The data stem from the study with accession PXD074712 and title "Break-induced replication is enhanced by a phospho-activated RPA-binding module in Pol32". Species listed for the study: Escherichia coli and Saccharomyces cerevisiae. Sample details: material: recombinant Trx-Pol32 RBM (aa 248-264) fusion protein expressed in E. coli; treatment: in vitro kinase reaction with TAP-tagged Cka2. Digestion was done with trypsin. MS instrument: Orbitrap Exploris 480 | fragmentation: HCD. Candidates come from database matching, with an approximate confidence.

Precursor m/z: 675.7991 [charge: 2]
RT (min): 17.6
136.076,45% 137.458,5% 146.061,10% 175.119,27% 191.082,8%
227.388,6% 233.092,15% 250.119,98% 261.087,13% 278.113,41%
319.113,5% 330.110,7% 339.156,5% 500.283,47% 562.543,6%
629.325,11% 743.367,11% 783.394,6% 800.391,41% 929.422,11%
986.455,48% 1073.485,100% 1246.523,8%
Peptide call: NYSGEGNEPVER
Certainty: almost certain
Could also be: none
Molecular formula: C55H83N17O23 | Theoretical neutral mass: 1349.5848 Da | Mass error: -0.8 ppm | Explained intensity: 84% | Bond coverage: 7 of 11 | Species: Escherichia coli | Measured neutral mass: 1349.584 Da | Cleavage: one end was not made by the enzyme
Explained peaks:
136.076,45% [Y immonium] 137.458,5% [unassigned] 146.061,10% [unassigned] 175.119,27% [y1+] 191.082,8% [unassigned]
227.388,6% [unassigned] 233.092,15% [unassigned] 250.119,98% [a2+] 261.087,13% [b2-NH3+] 278.113,41% [b2+]
319.113,5% [unassigned] 330.110,7% [unassigned] 339.156,5% [unassigned] 500.283,47% [y4+] 562.543,6% [unassigned]
629.325,11% [y5+] 743.367,11% [y6+] 783.394,6% [unassigned] 800.391,41% [y7+] 929.422,11% [unassigned]
986.455,48% [y9+] 1073.485,100% [y10+] 1246.523,8% [unassigned]